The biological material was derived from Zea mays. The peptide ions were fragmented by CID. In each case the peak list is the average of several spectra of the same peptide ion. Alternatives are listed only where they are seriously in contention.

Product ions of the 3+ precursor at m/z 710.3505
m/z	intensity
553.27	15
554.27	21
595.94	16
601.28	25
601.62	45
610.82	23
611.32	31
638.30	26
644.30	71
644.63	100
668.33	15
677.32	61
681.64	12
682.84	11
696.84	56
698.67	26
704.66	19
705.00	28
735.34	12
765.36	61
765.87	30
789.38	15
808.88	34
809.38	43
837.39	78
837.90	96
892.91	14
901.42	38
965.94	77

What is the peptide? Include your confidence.
VVEQGSHGDLVSRPDGAYSR
How sure: very strong
Other possibilities: none close

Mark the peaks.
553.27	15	y5
554.27	21	y10++
595.94	16	?
601.28	25	y17+++
601.62	45	y17+++ isotope
610.82	23	y11++
611.32	31	y11++ isotope
638.30	26	?
644.30	71	y18+++
644.63	100	y18+++ isotope
668.33	15	y12++
677.32	61	y19+++
681.64	12	?
682.84	11	b13++
696.84	56	y13++
698.67	26	?
704.66	19	precursor-NH3+++
705.00	28	precursor-NH3+++ isotope
735.34	12	?
765.36	61	y7
765.87	30	?
789.38	15	?
808.88	34	y15++
809.38	43	y15++ isotope
837.39	78	y16++
837.90	96	y16++ isotope
892.91	14	y17-NH3++
901.42	38	y17++
965.94	77	y18++